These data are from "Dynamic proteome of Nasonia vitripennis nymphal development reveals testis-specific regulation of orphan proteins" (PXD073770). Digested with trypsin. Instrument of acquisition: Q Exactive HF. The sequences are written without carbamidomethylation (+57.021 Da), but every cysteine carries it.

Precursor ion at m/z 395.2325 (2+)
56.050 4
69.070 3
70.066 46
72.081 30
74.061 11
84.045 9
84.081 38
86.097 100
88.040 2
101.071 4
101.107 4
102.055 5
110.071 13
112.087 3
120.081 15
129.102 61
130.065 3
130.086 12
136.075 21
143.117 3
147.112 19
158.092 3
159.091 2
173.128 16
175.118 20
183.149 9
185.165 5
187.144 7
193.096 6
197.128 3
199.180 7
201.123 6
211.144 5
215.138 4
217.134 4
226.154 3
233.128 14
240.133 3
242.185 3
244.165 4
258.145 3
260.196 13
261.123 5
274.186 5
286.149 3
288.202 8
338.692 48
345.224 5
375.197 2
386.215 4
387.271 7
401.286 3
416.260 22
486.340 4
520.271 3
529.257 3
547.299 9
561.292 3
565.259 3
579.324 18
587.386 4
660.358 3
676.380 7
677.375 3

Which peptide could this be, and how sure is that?
IPYAGIR (prob. 90%)

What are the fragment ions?
70.066 -> imm. P, 86.097 -> imm. L/I, 112.087 -> imm. R-NH3, 136.075 -> imm. Y, 158.092 -> y1-NH3, 175.118 -> y1, 183.149 -> a2, 211.144 -> b2, 233.128 -> internal PY-CO, 261.123 -> internal PY, 288.202 -> y2, 338.692 -> y6^2, 345.224 -> y3, 416.260 -> y4, 579.324 -> y5, 676.380 -> y6